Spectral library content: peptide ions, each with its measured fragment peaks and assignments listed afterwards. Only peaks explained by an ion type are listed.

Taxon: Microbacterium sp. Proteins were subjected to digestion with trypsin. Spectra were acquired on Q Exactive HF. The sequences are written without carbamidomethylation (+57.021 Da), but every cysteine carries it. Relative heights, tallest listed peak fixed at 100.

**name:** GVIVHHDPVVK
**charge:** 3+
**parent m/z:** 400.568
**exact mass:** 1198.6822
m/z | I | Annotation
---: | ---: | ---:
84.081 | 10.56 | immonium K-NH3
86.097 | 28.49 | immonium L/I
110.071 | 13.73 | immonium H
129.102 | 100.00 | a2
130.086 | 13.02 | y1-NH3
147.113 | 24.55 | y1
157.097 | 11.34 | b2
169.133 | 1.53 | PV-CO internal
185.165 | 7.81 | VI-CO internal
197.128 | 5.22 | PV internal
209.139 | 1.02 | VH-CO internal
213.159 | 1.47 | VI internal
228.170 | 1.35 | y2-H2O
237.134 | 9.01 | VH internal
246.181 | 13.60 | y2
253.093 | 5.60 | HD internal
275.124 | 4.68 | HH internal
296.195 | 2.68 | PVV internal
347.696 | 1.10 | y6++
350.220 | 9.18 | IVH internal
374.193 | 1.26 | VHH internal
390.151 | 8.94 | HHD internal
416.228 | 8.06 | y7++
442.302 | 27.39 | y4
449.211 | 3.08 | HDPV internal
465.761 | 2.72 | y8++
487.277 | 1.08 | IVHH internal
489.218 | 3.65 | VHHD internal
522.304 | 2.91 | y9++
557.332 | 2.67 | y5
694.386 | 10.71 | y6
831.453 | 4.93 | y7
Confidence in the match: firm

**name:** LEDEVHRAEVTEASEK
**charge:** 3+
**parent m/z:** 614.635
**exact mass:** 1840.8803
m/z | I | Annotation
---: | ---: | ---:
129.102 | 23.16 | y1-H2O
130.086 | 15.99 | y1-NH3
147.113 | 27.66 | y1
215.139 | 100.00 | a2
217.082 | 5.62 | SE internal
243.134 | 39.97 | b2
245.077 | 12.88 | ED internal
258.145 | 15.14 | y2-H2O
276.156 | 10.97 | y2
302.133 | 4.03 | TEA internal
345.179 | 3.56 | y3-H2O
358.161 | 14.76 | b3
363.187 | 15.10 | y3
374.123 | 3.11 | EDE internal
434.226 | 17.32 | y4
487.202 | 5.71 | b4
540.263 | 4.48 | b9++
560.286 | 4.40 | y10++
563.271 | 5.25 | y5
628.818 | 13.13 | y11++
664.316 | 12.01 | y6
678.343 | 4.91 | y12++
678.849 | 5.34 | y12++ 13C
763.380 | 12.72 | y7
791.876 | 3.64 | y14-NH3++
800.384 | 51.66 | y14++
855.903 | 4.20 | y15-H2O++
864.907 | 31.96 | y15++
963.458 | 5.30 | y9
Confidence in the match: firm

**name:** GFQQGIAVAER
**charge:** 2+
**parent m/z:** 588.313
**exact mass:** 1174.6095
m/z | I | Annotation
---: | ---: | ---:
84.045 | 22.52 | immonium E-H2O
86.097 | 6.71 | immonium L/I
101.071 | 74.37 | immonium Q
120.081 | 42.19 | immonium F
175.119 | 31.05 | y1
177.102 | 94.92 | a2
205.098 | 31.30 | b2
257.125 | 6.76 | QQ internal
304.161 | 4.69 | y2
333.156 | 20.15 | b3
375.198 | 27.91 | y3
474.270 | 23.57 | y4
477.261 | 4.73 | y9-H2O++
545.304 | 81.64 | y5
658.391 | 24.58 | y6
715.410 | 100.00 | y7
826.450 | 15.83 | y8-NH3
843.464 | 66.31 | y8
954.500 | 15.92 | y9-NH3
971.518 | 19.21 | y9
Confidence in the match: firm

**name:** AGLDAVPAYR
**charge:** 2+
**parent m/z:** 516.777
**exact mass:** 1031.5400
m/z | I | Annotation
---: | ---: | ---:
86.097 | 83.79 | immonium L/I
143.118 | 8.28 | GL-CO internal
171.112 | 10.36 | GL internal
175.119 | 12.14 | y1
286.138 | 9.42 | GLD internal
300.156 | 9.50 | LDA internal
357.175 | 10.49 | b4
489.246 | 10.83 | y4-NH3
506.272 | 100.00 | y4
605.340 | 17.71 | y5
676.382 | 35.42 | y6
791.404 | 49.39 | y7
Confidence in the match: firm

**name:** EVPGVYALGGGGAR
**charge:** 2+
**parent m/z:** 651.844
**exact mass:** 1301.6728
m/z | I | Annotation
---: | ---: | ---:
155.081 | 60.16 | PG internal
201.123 | 30.79 | a2
254.148 | 60.40 | VPG internal
417.215 | 18.84 | y5
474.245 | 34.45 | y6
537.789 | 21.40 | y12++
587.326 | 29.61 | y7
658.360 | 31.84 | y8
821.423 | 100.00 | y9
977.521 | 20.32 | y11
1074.567 | 59.13 | y12
Confidence in the match: firm